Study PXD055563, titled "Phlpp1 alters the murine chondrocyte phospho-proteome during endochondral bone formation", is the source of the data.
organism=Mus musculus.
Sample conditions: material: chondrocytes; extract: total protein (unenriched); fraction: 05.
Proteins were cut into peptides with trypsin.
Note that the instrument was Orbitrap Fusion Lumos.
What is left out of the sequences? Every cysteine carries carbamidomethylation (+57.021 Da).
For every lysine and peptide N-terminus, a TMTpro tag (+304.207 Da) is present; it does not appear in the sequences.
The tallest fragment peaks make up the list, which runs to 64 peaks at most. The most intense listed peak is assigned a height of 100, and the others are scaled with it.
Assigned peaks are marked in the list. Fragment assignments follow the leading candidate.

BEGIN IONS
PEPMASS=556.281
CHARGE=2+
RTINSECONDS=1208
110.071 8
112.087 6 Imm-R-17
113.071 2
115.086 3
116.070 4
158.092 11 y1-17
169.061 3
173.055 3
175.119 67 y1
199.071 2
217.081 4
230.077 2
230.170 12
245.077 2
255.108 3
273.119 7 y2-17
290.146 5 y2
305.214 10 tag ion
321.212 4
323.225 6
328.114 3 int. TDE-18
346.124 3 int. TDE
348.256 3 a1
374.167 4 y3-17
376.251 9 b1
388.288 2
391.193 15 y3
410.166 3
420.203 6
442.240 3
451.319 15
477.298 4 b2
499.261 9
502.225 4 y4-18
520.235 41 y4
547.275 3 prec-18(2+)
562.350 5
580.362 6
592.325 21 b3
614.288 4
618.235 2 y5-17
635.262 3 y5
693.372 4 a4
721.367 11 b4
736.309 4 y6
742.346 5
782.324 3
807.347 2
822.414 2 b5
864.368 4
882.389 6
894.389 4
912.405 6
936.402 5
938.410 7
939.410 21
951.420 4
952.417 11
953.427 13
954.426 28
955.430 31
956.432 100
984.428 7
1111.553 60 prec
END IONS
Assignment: ATDETDR
Match confidence: 99%
Molecular formula: C38[13C]7H75N11[15N]2O19
Cleavages seen: 6 of 6
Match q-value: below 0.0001
Neutral mass: 1110.547 Da